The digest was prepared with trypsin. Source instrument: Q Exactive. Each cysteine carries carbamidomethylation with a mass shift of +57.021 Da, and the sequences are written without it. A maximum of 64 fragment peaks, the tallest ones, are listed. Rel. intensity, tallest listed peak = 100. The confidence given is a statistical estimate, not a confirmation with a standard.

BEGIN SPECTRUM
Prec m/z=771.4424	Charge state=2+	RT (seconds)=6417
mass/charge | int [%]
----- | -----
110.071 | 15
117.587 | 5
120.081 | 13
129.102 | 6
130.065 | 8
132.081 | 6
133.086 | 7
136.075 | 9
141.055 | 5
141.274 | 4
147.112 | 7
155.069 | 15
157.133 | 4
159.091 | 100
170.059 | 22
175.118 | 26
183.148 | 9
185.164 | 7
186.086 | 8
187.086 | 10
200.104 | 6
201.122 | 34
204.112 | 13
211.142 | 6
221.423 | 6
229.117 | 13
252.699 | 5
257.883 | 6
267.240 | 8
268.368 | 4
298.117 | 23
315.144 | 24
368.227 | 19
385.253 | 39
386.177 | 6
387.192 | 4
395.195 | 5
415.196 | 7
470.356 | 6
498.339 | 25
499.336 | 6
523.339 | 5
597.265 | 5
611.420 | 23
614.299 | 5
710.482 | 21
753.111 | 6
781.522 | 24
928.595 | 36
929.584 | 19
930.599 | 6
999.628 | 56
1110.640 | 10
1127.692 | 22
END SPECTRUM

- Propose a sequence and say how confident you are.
  1) DIWQAFAVLLPIR | very high, 99%

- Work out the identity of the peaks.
  175.118 -> y1, 385.253 -> y3, 498.339 -> y4, 611.420 -> y5, 710.482 -> y6, 781.522 -> y7, 928.595 -> y8, 999.628 -> y9, 1127.692 -> y10, 229.117 -> b2, 415.196 -> b3, 614.299 -> b5, 368.227 -> y3-NH3, 597.265 -> b5-NH3, 201.122 -> a2, 183.148 -> int(LP-CO), 200.104 -> int(QA), 211.142 -> int(LP), 315.144 -> int(WQ), 386.177 -> int(WQA), 120.081 -> imm(F), 159.091 -> imm(W)

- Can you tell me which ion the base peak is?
  Identity of m/z 159.091: imm(W) - the immonium ion of tryptophan.

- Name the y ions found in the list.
  y1, y3, y4, y5, y6, y7, y8, y9 and y10.

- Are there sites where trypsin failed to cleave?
  No site was missed.

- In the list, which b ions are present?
  b2, b3 and b5.